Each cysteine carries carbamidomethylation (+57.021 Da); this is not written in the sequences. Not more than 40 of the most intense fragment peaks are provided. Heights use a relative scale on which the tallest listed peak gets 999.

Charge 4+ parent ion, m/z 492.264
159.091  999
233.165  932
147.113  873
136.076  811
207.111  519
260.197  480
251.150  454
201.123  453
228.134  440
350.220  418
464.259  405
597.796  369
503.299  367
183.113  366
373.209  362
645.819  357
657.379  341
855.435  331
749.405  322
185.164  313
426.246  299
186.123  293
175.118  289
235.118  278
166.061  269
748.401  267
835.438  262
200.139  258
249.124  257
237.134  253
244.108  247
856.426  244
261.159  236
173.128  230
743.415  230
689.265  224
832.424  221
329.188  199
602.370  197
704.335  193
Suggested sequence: LNVHLVPHSHDDVGWLK, probability 99%
PTMs: none | Bonds covered: 8 of 16 | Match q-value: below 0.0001 | Precursor neutral mass: 1965.027 Da | Residues whose order the peaks leave open: L1-N2, V3-H4, L5-V6, P7-H10, G14-W15
Fragment matches:
147.113	y1
260.197	y2
503.299	y4
602.370	y5
832.424	y7
645.819	y11^2
228.134	b2
464.259	b4
200.139	a2
350.220	int. VHL
689.265	int. PHSHDD
159.091	imm. W

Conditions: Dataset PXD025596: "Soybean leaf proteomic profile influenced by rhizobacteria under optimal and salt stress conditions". Derived from Glycine max. Proteolysis was carried out with trypsin. Tandem mass spectra were obtained on Q Exactive HF.